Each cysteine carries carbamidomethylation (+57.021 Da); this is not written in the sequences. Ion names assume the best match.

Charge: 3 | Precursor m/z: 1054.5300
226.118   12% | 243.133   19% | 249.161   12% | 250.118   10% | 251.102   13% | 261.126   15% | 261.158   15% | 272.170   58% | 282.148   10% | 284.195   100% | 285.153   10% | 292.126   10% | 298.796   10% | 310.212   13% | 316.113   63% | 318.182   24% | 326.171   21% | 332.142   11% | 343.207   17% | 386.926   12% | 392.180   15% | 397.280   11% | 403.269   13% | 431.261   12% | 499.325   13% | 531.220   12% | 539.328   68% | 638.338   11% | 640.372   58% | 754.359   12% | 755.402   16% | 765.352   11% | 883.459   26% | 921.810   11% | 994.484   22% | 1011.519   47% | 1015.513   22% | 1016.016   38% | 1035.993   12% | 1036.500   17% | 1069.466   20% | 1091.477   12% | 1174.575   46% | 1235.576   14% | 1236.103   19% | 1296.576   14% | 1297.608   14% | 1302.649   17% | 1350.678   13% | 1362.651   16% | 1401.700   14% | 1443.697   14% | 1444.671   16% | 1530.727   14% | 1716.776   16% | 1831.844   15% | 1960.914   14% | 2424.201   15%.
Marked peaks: y2 +PR 272.17; y3 +A 343.21; y5 +PV 539.33; y6 +T 640.37; y7 +D 755.40; y8 +Q 883.46; y9 +Q 1011.52; y10 +Y 1174.58; y11 +Q 1302.65; y12 +V 1401.70; y13 +E 1530.73; y15 +DW 1831.84; y20^2 1235.58; b3 +LGL 284.20; b4 +L 397.28; y9-NH3 994.48; int. LF 261.16; int. QY 292.13; int. GLLF 431.26
Top hit: LGLLFFPYLHQDWEVQYQQDTPVAPR selected as M+1
Match confidence: strong, 85%
Modifications: none; Backbone bonds with an ion: 15 of 25; From protein: Protein YIF1B (YIF1B, Q5BJH7); Order not shown by the fragments: L1-L3, P7-Q11, D12-W13, P22-V23, P25-R26

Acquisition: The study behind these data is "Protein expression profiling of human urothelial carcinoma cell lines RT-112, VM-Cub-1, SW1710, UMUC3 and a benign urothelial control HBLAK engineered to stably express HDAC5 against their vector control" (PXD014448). Organism of origin: Homo sapiens. Conditions of this sample: strain: HBLAK; material: cultured cells; genotype: empty vector control; health: benign urothelial; medium: CnT-Prime epithelial culture medium. The protease here was trypsin. Tandem mass spectra were obtained on Q Exactive by means of HCD fragmentation.